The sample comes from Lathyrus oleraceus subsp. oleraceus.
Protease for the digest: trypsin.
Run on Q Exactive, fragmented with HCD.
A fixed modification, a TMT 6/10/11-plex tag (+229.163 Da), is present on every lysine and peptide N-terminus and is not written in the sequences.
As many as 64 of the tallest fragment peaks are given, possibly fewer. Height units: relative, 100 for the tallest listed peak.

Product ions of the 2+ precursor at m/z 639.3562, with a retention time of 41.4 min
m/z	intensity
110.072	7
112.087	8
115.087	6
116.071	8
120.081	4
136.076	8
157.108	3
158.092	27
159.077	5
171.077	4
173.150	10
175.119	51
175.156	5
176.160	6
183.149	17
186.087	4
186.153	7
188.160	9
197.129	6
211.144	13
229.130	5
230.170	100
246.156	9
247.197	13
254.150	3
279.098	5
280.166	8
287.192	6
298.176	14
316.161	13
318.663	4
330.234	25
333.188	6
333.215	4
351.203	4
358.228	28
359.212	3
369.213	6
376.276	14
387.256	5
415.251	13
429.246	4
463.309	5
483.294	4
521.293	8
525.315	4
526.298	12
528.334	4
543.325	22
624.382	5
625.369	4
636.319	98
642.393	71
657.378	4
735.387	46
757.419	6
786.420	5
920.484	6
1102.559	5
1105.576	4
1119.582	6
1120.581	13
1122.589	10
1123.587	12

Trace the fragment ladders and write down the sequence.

Since the precursor at m/z 639.3562 has charge 2+, its neutral mass is 1276.698 Da.

The y ions, taken from the C-terminus, build up from water plus a proton (19.018):
y1 175.119: +156.101 = R
y2 246.156: +71.037 = A
y3 333.188: +87.032 = S
y5 543.325: +210.137 = a gap that could be L/I + P
y6 642.393: +99.068 = V
y7 757.419: +115.026 = D
y8 920.484: +163.065 = Y
Subtracting the last y ion from MH+: 357.22 = Q with the terminal +229.16

b ions: N-terminus first, starting mass one proton (1.007):
b1 358.228: +357.221 = Q with the terminal +229.16
b2 521.293: +163.065 = Y
b3 636.319: +115.026 = D
b4 735.387: +99.068 = V

So far the sequence reads QYDV<gap 210.137>SAR, with masses in place of the unread parts.

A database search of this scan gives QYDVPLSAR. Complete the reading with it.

The gap of 210.137 is PL, calculated 210.137.
Peptide mass: 1276.698 Da (calculated).

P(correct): 99%
Fragment ions:
230.170 cleaved tag
636.319 b3
642.393 y6
175.119 y1
735.387 b4
358.228 b1
158.092 y1-NH3
330.234 a1
543.325 y5
183.149 int. PL-CO
298.176 int. PLS
211.144 int. PL
316.161 y3-NH3
526.298 y5-NH3
246.156 y2
280.166 int. PLS-H2O
112.087 immonium R-NH3
136.076 immonium Y
521.293 b2
333.188 y3
757.419 y7
197.129 int. VP
369.213 int. PLSA
920.484 y8
624.382 y6-H2O
159.077 int. SA
229.130 y2-NH3
279.098 int. YD
429.246 y4-NH3
625.369 y6-NH3
525.315 y5-H2O
157.108 y1-H2O